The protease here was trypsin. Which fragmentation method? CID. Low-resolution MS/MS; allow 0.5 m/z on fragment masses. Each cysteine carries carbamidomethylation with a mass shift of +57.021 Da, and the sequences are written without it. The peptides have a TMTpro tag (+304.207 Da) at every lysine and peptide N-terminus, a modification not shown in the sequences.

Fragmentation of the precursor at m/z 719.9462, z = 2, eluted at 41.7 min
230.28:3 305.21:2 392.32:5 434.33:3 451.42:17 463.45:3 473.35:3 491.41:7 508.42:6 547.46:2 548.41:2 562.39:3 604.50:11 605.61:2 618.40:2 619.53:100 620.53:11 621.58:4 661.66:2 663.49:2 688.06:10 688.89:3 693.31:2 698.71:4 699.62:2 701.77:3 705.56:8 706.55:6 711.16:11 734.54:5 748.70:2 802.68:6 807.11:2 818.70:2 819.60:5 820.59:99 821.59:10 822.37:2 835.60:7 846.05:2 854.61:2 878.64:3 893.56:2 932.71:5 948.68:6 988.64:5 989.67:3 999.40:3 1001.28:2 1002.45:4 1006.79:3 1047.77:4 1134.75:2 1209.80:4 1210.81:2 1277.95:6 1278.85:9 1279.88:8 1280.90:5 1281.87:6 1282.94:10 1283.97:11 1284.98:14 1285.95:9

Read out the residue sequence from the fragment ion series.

Precursor m/z = 719.9462, charge = 2+, neutral mass = 1437.878 Da.

y series, C-terminal residue first, counted from water plus a proton (19.018):
y1 451.42: +432.40 = K(+304.21)
y3 619.53: +168.11 = a gap (could be A + P, in either order)
y4 734.54: +115.01 = D
y5 835.60: +101.06 = T
y6 948.68: +113.08 = L/I
y7 1047.77: +99.09 = V
Going from the last y ion to the whole peptide (MH+): 391.12 = S with the terminal +304.21

b series, read from the N-terminus, starting from a proton (1.007):
b1 392.32: +391.31 = S with the terminal +304.21
b2 491.41: +99.09 = V
b3 604.50: +113.09 = L/I
b4 705.56: +101.06 = T
b5 820.59: +115.03 = D
b7 988.64: +168.05 = a gap (could be A + P, in either order)
Step from the last b ion to MH+ less water: 432.23 = K(+304.21)

What the steps support is SVLTD[gap 168.05]K; they leave the rest open. Each L may be isoleucine.

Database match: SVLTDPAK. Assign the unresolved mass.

Gap 168.05 -> PA (168.090)
Whole peptide: calculated 1437.869 Da, measured 1437.878.

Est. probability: 99%
Ions assigned: 451.42 [y1 +K]; 619.53 [y3 +PA]; 734.54 [y4 +D]; 835.60 [y5 +T]; 948.68 [y6 +L]; 1047.77 [y7 +V]; 392.32 [b1 +S]; 491.41 [b2 +V]; 604.50 [b3 +L]; 705.56 [b4 +T]; 820.59 [b5 +D]; 988.64 [b7 +PA]; 434.33 [y1-NH3]; 473.35 [b2-H2O]; 802.68 [b5-H2O]; 463.45 [a2]; 711.16 [parent-H2O++]; 605.61 [b3 iso1]; 620.53 [y3 iso1]; 821.59 [b5 iso1]; 989.67 [b7 iso1]